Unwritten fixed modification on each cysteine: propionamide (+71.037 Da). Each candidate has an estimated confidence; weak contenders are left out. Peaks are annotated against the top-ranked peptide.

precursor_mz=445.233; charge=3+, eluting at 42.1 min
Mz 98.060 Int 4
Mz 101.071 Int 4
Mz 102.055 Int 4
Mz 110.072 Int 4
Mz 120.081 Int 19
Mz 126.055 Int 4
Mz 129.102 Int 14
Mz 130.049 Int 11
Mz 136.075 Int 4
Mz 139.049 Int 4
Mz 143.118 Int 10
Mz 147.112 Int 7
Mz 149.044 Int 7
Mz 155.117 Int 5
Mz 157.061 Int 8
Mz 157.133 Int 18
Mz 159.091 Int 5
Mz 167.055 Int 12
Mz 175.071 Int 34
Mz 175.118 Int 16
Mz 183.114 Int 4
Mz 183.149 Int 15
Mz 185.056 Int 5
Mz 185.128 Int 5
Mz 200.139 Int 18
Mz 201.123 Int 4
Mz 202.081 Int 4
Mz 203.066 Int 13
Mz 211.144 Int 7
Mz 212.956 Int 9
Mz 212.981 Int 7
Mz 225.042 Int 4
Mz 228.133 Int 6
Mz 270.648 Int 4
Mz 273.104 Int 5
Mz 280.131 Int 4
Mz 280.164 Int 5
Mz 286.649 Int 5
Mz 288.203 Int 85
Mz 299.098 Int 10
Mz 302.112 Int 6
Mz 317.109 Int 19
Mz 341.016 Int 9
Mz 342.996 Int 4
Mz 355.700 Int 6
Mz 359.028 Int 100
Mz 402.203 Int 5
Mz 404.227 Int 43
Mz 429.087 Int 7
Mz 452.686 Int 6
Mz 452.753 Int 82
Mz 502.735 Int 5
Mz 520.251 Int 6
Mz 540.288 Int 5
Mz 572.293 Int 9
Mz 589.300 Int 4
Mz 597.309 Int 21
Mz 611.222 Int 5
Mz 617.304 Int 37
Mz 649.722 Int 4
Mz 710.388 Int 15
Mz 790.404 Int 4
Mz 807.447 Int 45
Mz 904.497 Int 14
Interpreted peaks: 175.12 y1, 288.20 y2, 540.29 y4, 270.65 y4++, 597.31 y5, 710.39 y6, 355.70 y6++, 807.45 y7, 404.23 y7++, 904.50 y8, 452.75 y8++, 203.07 b2, 317.11 b3, 185.06 b2-H2O, 299.10 b3-H2O, 175.07 a2, 183.15 int. IP-CO, 200.14 int. NI-CO, 202.08 int. SN, 211.14 int. IP, 228.13 int. NI, 520.25 int. PLGHD, 617.30 int. PPLGHD, 110.07 H immonium
Plausible peptides:
1) DSNIPPLGHDLR (confidence 99%)
Molecular formula: C57H92N18O19
Calculated mass: 1332.6786 Da
Matched intensity: 59%
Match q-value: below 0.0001
Residues the ladder does not order: D1-S2, H9-D10

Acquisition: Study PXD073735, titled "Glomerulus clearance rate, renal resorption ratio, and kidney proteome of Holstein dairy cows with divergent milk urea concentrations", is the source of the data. Source organism: Bos taurus. Experimental condition: strain: German Holstein; material: kidney cortex and medulla; medium: total mixed ration, 15% crude protein. Digestion enzyme: trypsin. For these measurements the instrument was Q Exactive HF.